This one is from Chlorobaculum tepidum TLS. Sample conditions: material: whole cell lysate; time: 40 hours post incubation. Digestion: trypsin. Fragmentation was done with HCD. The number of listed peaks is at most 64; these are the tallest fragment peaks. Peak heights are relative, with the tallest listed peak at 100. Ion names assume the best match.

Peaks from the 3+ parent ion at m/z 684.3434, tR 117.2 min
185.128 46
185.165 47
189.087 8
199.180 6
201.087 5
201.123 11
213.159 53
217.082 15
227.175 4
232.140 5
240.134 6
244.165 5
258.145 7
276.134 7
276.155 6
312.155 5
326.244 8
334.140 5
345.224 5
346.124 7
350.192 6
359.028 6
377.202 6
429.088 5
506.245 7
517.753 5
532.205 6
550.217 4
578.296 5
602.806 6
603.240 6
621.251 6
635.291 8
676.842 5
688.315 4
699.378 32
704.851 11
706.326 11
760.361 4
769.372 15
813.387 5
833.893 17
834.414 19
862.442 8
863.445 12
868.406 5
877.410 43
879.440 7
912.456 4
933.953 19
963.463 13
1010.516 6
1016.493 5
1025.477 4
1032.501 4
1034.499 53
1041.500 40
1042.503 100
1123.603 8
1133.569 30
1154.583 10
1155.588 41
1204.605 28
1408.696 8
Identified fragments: y_2 at 276.155, y_3 at 377.202, y_4 at 506.245, y_5 at 635.291, y_6 at 706.326, y_7 at 834.414, y_8 at 963.463, y_9 at 1034.499, y_9^2 at 517.753, y_10 at 1133.569, y_11 at 1204.605, y_11^2 at 602.806, y_13 at 1408.696, y_13^2 at 704.851, y_14^2 at 769.372, y_15^2 at 833.893, y_16^2 at 877.410, y_17^2 at 933.953, b_2 at 185.128, y_2-H2O at 258.145, y_6-H2O at 688.315, y_9-H2O at 1016.493, y_14-H2O^2 at 760.361, y_16-H2O^2 at 868.406, b_17-H2O^2 at 879.440, int(SE-CO) at 189.087, int(LI-CO) at 199.180, int(AE) at 201.087, int(IS) at 201.123, int(SE) at 217.082, int(LI) at 227.175, int(GFA) at 276.134, int(EGF) at 334.140, int(SEE) at 346.124
Possible identities:
1. ALISEEGFAVAEKAEETEK | confident
Molecular formula: C89H143N21O34 | Calculated monoisotopic mass: 2050.0106 Da | Precursor error: -1.1 ppm | Taxon: Chlorobaculum tepidum | Neutral mass: 2050.008 Da